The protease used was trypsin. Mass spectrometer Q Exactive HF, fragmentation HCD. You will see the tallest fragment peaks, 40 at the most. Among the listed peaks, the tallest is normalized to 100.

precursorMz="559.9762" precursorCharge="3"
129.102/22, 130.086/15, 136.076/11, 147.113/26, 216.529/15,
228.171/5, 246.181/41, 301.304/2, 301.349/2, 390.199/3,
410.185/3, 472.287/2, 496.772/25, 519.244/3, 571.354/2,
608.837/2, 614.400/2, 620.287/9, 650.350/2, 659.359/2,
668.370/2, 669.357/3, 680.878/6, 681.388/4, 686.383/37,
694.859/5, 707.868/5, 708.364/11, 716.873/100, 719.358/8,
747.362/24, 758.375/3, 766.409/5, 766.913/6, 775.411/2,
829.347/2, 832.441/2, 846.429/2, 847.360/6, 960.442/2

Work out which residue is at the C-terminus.
It is lysine (K).

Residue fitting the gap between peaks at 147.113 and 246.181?
Difference 99.068, in line with valine (V) (residue mass 99.068).

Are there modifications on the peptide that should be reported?
No, none.

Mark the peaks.
147.113: y1
246.181: y2
496.772: y9(2+)
472.287: b4
571.354: b5
686.383: b6
608.837: b11(2+)
659.359: b12(2+)
716.873: b13(2+)
766.409: b14(2+)
129.102: y1-H2O
130.086: y1-NH3
228.171: y2-H2O
668.370: b6-H2O
669.357: b6-NH3
650.350: b12-H2O(2+)
707.868: b13-H2O(2+)
708.364: b13-NH3(2+)
766.913: b14(2+)+i

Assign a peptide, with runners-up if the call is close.
RTTLVDSRTSVTDVK
Chance of being right: 0.99
Another precursor seems to contribute: YGSSHTDVIVTENEK (3+, m/z 560.27): y3 390.199, y4 519.244, y5 620.287, y6 719.358, y7 832.441, b8 847.360, b9 960.442